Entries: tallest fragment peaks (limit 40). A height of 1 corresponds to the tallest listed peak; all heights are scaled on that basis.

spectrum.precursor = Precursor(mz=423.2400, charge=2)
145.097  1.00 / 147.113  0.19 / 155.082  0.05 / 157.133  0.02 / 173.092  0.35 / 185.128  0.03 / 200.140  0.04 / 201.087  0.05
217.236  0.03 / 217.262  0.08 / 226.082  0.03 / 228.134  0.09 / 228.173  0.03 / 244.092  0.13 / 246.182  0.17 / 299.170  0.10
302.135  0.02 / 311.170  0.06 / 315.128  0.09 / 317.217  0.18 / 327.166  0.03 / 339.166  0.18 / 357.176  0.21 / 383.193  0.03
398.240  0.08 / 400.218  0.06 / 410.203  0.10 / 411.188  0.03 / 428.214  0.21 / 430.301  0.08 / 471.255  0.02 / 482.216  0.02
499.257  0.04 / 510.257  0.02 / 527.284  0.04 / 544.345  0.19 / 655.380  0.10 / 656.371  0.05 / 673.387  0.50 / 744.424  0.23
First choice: TAENLAVK, very high, 99%
Modified residues: none | Elemental formula: C36H64N10O13 | Share of listed intensity explained: 88% | Bond coverage: 7 of 7 | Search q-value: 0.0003 | Protein match: 3-ketoacyl-CoA thiolase, mitochondrial (ACAA2, P42765) | Residues: 164-171 | Organism: Homo sapiens | Observed mass: 844.465 Da
Ion assignments:
m/z 145.097: a2
m/z 147.113: y1
m/z 155.082: b2-H2O
m/z 157.133: internal LA-CO
m/z 173.092: b2
m/z 185.128: internal LA
m/z 200.140: internal NL-CO
m/z 201.087: internal AE
m/z 226.082: internal EN-H2O
m/z 228.134: internal NL
m/z 228.173: y2-H2O
m/z 244.092: internal EN
m/z 246.182: y2
m/z 299.170: internal NLA
m/z 302.135: b3
m/z 315.128: internal AEN
m/z 317.217: y3
m/z 339.166: internal ENL-H2O
m/z 357.176: internal ENL
m/z 398.240: internal NLAV
m/z 428.214: internal AENL
m/z 430.301: y4
m/z 544.345: y5
m/z 655.380: y6-H2O
m/z 673.387: y6
m/z 744.424: y7

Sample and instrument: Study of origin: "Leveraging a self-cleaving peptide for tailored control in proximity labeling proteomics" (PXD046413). Sampled organism(s): Homo sapiens. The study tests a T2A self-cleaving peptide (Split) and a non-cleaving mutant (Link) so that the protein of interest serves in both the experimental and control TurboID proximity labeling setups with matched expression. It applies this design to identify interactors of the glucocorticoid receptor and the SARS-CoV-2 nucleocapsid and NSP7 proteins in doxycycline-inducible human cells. Sample conditions: material: cells; extract: streptavidin pull-down of biotinylated proteins. Proteins were cut into peptides with trypsin. Spectrometer: Q Exactive HF. The peak lists were processed by MaxQuant, which moves fragments of known charge to their 1+ m/z.